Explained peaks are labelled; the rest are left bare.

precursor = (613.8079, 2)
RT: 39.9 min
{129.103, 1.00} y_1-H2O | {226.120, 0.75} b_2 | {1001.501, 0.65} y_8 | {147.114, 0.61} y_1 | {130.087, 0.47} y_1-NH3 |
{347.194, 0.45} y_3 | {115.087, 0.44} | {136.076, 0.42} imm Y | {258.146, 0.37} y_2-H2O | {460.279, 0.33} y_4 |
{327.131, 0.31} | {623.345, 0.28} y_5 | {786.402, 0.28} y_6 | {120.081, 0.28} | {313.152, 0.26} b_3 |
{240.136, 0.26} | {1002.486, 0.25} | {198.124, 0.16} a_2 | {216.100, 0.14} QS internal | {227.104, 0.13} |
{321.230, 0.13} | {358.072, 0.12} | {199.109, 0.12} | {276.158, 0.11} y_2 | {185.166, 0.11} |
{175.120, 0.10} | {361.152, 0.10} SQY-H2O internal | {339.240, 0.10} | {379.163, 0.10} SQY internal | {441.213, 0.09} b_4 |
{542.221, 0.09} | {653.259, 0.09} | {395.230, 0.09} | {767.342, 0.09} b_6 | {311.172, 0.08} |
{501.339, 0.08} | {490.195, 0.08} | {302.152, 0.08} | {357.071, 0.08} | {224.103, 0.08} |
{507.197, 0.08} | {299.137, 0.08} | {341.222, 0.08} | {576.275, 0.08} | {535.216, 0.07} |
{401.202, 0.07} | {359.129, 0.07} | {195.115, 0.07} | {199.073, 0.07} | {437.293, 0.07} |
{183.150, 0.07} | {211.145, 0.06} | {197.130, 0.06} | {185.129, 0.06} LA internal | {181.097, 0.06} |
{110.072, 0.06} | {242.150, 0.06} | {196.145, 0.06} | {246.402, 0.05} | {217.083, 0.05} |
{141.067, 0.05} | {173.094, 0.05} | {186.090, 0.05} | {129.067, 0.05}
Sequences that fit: {"PQSQYYLAEK": "99%"}
Chemical formula: C56H83N13O18
Mass error: +2.7 ppm
Share of listed intensity explained: 60%
Bond coverage: 8 of 9
Source protein: Tyrosine-protein kinase BTK (BTK, Q06187)
Protein positions: 340-349
Order not shown by the fragments: P1-Q2

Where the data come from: Species: Homo sapiens. Fragmentation type: HCD.